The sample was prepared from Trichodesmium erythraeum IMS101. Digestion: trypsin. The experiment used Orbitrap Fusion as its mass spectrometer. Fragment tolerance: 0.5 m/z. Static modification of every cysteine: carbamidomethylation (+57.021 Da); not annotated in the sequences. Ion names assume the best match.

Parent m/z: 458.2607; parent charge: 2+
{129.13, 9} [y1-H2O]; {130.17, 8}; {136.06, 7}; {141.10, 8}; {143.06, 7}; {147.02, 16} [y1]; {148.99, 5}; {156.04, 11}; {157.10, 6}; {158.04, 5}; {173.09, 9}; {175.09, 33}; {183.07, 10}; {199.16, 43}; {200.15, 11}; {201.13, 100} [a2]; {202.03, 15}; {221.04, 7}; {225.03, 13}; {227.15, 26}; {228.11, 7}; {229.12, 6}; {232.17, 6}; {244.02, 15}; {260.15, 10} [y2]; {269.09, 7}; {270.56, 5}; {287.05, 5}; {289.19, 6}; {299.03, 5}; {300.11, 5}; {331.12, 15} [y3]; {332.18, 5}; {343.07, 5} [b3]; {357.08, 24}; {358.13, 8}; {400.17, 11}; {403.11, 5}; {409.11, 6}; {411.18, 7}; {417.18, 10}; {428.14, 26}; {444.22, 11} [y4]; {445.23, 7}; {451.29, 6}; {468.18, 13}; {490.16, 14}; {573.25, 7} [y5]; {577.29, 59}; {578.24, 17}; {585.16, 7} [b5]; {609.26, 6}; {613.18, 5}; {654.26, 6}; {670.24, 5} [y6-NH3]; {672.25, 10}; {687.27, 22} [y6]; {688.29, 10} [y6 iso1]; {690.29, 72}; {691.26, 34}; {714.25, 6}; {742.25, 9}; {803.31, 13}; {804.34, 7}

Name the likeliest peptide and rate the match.
DINELAIK
Reliability: confident

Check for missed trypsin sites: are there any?
Count: 0.

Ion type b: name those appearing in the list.
b3 and b5.

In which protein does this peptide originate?
Helix-hairpin-helix domain-containing protein (Tery_2786, Q110V7), residues 88 to 95.

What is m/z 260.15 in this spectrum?
For m/z 260.15, the assignment is y2: the last 2 residues (IK), charge 1+.